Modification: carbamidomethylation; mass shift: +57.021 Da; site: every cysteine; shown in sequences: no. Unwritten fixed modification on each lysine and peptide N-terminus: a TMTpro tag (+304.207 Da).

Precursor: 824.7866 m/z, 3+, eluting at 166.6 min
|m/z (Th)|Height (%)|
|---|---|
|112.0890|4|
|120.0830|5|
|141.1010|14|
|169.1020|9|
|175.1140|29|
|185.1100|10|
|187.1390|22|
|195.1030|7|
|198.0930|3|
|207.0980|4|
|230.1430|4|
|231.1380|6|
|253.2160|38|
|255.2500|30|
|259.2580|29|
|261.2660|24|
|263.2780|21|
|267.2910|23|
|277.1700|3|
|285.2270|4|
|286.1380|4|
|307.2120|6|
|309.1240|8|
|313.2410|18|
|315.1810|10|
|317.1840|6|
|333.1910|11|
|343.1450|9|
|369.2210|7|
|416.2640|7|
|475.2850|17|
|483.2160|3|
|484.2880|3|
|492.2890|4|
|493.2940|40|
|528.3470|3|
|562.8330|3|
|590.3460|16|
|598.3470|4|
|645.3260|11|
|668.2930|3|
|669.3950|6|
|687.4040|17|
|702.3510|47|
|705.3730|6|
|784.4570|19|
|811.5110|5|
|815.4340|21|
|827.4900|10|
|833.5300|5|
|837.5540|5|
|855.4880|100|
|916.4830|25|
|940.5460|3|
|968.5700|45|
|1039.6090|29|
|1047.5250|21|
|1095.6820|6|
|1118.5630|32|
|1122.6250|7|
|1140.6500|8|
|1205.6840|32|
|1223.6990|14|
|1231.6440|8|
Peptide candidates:
  TSPPPAIATTIAMTLGNDLQR, 0.99
Modified residues: only the fixed ones
Formula: C101[13C]7H183N27[15N]2O34S
Error: +0.0 ppm
Explained intensity: 51%
Neutral mass: 2471.338 Da
Fragment annotation:
m/z 416.2640: y3
m/z 475.2850: b2-18
m/z 493.2940: b2
m/z 590.3460: b3
m/z 645.3260: y5
m/z 669.3950: b4-18
m/z 687.4040: b4
m/z 702.3510: y6
m/z 784.4570: b5
m/z 815.4340: y7
m/z 827.4900: a6
m/z 855.4880: b6
m/z 916.4830: y8
m/z 968.5700: b7
m/z 1039.6090: b8
m/z 1047.5250: y9
m/z 1118.5630: y10
m/z 1140.6500: b9
m/z 1223.6990: b10-18
m/z 1231.6440: y11

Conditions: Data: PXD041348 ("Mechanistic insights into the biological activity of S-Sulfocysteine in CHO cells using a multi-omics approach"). The sample was obtained from Cricetulus griseus. Recorded for this sample: run type: fraction series; strain: CHO-K1 GS; material: cells; extract: tryptic peptides, high pH reversed-phase fraction; fraction: fraction 4. The proteins had been digested by trypsin. Instrument: timsTOF Pro.